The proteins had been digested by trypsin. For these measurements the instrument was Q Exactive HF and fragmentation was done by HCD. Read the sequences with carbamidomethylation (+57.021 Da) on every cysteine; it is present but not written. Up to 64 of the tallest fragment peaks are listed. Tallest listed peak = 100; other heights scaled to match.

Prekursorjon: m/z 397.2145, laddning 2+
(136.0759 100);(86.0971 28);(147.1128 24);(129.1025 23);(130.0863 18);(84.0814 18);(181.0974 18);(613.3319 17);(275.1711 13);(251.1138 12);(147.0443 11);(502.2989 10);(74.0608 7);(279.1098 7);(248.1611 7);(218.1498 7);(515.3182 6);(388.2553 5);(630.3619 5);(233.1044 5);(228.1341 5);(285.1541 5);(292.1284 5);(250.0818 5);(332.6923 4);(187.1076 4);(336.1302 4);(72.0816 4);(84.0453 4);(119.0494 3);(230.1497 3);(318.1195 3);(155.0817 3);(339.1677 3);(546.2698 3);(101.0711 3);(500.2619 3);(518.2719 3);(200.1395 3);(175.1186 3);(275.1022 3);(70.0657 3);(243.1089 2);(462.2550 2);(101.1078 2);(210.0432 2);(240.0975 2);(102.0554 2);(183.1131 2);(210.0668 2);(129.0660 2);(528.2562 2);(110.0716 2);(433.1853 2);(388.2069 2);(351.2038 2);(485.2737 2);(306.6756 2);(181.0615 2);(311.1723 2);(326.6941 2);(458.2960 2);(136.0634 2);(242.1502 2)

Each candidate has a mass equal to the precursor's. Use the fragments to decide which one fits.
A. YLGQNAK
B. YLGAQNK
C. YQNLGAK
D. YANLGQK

It is C, YQNLGAK. How many b and y ions does each candidate match? 3 for A, 2 for B, 7 for C and 3 for D.

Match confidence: 99%
Fragment ions: 147.1128 y1 +K, 218.1498 y2 +A, 275.1711 y3 +G, 388.2553 y4 +L, 502.2989 y5 +N, 630.3619 y6 +Q, 292.1284 b2 +YQ, 129.1025 y1-H2O, 130.0863 y1-NH3, 200.1395 y2-H2O, 485.2737 y5-NH3, 613.3319 y6-NH3, 275.1022 b2-NH3, 388.2069 precursor-H2O²⁺, 129.0660 int(GA), 228.1341 int(NL), 242.1502 int(LGA), 243.1089 int(QN), 285.1541 int(NLG), 84.0453 imm(Q-NH3), 84.0814 imm(K-NH3), 86.0971 imm(L/I), 101.0711 imm(Q), 101.1078 imm(K), 136.0759 imm(Y)